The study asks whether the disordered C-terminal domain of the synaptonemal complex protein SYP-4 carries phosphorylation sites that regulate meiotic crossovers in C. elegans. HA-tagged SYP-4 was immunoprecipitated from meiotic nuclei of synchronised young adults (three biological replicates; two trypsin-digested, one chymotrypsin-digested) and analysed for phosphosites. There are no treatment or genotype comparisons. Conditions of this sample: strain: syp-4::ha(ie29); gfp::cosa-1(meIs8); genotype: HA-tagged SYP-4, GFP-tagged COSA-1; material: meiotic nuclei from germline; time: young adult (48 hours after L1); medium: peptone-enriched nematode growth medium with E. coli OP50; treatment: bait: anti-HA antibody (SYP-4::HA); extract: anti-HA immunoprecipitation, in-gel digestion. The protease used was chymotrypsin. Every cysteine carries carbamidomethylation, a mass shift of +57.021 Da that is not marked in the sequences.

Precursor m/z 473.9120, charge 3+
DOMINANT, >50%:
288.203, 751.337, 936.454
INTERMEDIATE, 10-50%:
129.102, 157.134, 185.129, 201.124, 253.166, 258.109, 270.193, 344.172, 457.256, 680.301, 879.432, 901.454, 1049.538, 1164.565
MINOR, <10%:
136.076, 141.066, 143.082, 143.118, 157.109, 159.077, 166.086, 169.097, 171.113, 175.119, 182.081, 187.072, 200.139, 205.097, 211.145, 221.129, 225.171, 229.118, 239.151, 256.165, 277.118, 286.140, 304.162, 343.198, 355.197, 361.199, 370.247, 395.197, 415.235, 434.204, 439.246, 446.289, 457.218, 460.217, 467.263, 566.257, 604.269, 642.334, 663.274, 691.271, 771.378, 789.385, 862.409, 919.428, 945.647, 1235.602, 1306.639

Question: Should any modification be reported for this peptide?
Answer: No, none to report.

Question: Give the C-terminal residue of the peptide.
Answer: Phenylalanine, written F.

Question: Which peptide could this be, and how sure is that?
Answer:
#1 LAADIGKANDREF [firm, 99%]

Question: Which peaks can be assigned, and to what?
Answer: 143.082 -> AA internal; 143.118 -> IG-CO internal; 157.134 -> a2; 159.077 -> AD-CO internal; 166.086 -> y1; 171.113 -> IG internal; 185.129 -> b2; 187.072 -> AD internal; 200.139 -> KA internal; 201.124 -> DI-CO internal; 229.118 -> DI internal; 256.165 -> b3; 258.109 -> AAD internal; 277.118 -> y2-H2O; 286.140 -> DIG internal; 370.247 -> IGKA internal; 434.204 -> y3-NH3; 457.218 -> ANDR internal; 460.217 -> y8-NH3^2+; 566.257 -> y4; 663.274 -> y5-NH3; 680.301 -> y5; 751.337 -> y6; 862.409 -> y7-NH3; 879.432 -> y7; 919.428 -> y8-NH3; 936.454 -> y8; 1049.538 -> y9; 1164.565 -> y10; 1235.602 -> y11; 1306.639 -> y12

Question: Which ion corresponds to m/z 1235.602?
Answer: mz=1235.602; ion=y11; description=the last 11 residues (ADIGKANDREF), charge 1+

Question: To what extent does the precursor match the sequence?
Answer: The computed m/z is 473.9124; the error is therefore -0.9 ppm.

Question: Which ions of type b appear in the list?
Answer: b2 and b3.